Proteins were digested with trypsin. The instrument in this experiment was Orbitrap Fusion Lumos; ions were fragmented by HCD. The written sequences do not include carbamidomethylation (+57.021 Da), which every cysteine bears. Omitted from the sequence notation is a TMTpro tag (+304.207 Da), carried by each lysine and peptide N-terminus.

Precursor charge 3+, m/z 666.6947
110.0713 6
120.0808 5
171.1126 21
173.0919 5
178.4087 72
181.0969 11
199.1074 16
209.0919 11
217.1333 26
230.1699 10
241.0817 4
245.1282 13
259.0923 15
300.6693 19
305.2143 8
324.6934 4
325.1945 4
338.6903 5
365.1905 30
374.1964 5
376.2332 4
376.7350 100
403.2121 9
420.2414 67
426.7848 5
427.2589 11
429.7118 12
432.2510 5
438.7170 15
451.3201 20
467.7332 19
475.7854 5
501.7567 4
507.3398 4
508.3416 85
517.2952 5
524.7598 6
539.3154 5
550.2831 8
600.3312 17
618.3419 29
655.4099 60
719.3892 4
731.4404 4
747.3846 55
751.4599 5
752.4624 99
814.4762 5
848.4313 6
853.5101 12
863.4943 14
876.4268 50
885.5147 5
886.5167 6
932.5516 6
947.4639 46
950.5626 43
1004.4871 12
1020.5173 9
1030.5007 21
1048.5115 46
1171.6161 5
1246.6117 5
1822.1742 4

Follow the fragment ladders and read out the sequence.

The 3+ precursor ion, m/z 666.6947, has neutral mass 1997.062 Da.

y ladder from the C-terminus, baseline water + proton = 19.018:
y1 451.3201: +432.3023 = K(+304.21)
y2 508.3416: +57.0215 = G
y3 655.4099: +147.0683 = F
y4 752.4624: +97.0525 = P
y5 853.5101: +101.0477 = T
y6 950.5626: +97.0525 = P
Gap between the last y ion and the whole peptide (MH+): 1047.51 = unidentified residues

b ladder, starting at 1.007 for a proton, read from the N-terminus:
b1 420.2414: +419.2341 = D with the terminal +304.21
b2 517.2952: +97.0538 = P
b3 618.3419: +101.0467 = T
b4 747.3846: +129.0427 = E
b5 876.4268: +129.0422 = E
b6 947.4639: +71.0371 = A
b7 1048.5115: +101.0476 = T
b9 1246.6117: +198.1002 = possibly P + T

The peptide comes out as DPTEEATPTPFGK, calculated mass 1997.060 Da.

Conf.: 99%
Peak assignments: 120.0808 imm. F, 171.1126 int(PT-CO), 173.0919 int(AT), 181.0969 int(PT-H2O), 199.1074 int(PT), 217.1333 int(PF-CO), 241.0817 int(EE-H2O), 245.1282 int(PF), 259.0923 int(EE), 305.2143 tag ion, 376.7350 y4 2+, 420.2414 b1, 427.2589 y5 2+, 451.3201 y1, 475.7854 y6 2+, 508.3416 y2, 517.2952 b2, 600.3312 b3-H2O, 618.3419 b3, 655.4099 y3, 719.3892 a4, 747.3846 b4, 752.4624 y4, 848.4313 a5, 853.5101 y5, 876.4268 b5, 932.5516 y6-H2O, 947.4639 b6, 950.5626 y6, 1020.5173 a7, 1030.5007 b7-H2O, 1048.5115 b7, 1246.6117 b9